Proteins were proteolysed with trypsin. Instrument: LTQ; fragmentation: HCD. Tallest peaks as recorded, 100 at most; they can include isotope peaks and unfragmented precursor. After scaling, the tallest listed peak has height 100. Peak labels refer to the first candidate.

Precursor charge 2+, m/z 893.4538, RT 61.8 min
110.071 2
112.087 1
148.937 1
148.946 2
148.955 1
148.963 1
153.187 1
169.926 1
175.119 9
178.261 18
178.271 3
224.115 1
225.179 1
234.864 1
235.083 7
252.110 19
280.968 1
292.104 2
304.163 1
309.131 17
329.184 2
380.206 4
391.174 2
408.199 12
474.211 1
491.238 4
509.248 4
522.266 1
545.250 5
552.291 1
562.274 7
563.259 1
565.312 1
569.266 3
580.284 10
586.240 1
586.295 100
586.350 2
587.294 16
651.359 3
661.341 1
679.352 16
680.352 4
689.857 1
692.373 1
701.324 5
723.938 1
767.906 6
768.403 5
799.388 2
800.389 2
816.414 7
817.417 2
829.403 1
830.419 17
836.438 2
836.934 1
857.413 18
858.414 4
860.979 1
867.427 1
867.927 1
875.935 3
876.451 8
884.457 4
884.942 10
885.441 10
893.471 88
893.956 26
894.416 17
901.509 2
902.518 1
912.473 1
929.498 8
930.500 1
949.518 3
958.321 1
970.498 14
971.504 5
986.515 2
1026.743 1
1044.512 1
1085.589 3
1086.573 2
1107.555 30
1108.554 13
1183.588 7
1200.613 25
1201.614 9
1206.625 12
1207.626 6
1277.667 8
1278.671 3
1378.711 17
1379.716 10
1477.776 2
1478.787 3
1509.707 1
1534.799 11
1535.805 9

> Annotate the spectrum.
y1	175.119
y2	304.163
y5	586.295
y6	701.324
y8	857.413
y9	970.498
y10	1107.555
y11	1206.625
y12	1277.667
y13	1378.711
y13 2+	689.857
y14	1477.776
y15	1534.799
y15 2+	767.906
y16 2+	836.438
b2	252.110
b3	309.131
b4	408.199
b5	509.248
b6	580.284
b7	679.352
b8	816.414
b9	929.498
b10	986.515
b11	1085.589
b12	1200.613
y5-NH3	569.266
b2-NH3	235.083
b3-NH3	292.104
b4-NH3	391.174
b5-H2O	491.238
b6-H2O	562.274
b6-NH3	563.259
b7-H2O	661.341
b8-NH3	799.388
b9-NH3	912.473
b12-NH3	1183.588
a2	224.115
a4	380.206
a6	552.291
a7	651.359
parent-H2O 2+	884.457
parent-NH3 2+	884.942
internal GVTA	329.184
Imm-H	110.071
Imm-R-NH3	112.087
y5 M+1	587.294
b7 M+1	680.352
y15 2+ M+1	768.403
b8-NH3 M+1	800.389
b8 M+1	817.417
y16 2+ M+1	836.934
y8 M+1	858.414
parent-NH3 2+ M+1	885.441
b9 M+1	930.500
y9 M+1	971.504
y10 M+1	1108.554
b12 M+1	1201.614
y11 M+1	1207.626
y12 M+1	1278.671
y13 M+1	1379.716
y14 M+1	1478.787
y15 M+1	1535.805

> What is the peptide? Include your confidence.
NHGVTAVHLGVDPANER (confident)

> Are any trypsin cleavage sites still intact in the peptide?
Zero.

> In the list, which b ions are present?
b2, b3, b4, b5, b6, b7, b8, b9, b10, b11 and b12.

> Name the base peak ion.
Identity of m/z 586.295: y5 - the last 5 residues (PANER), charge 1+.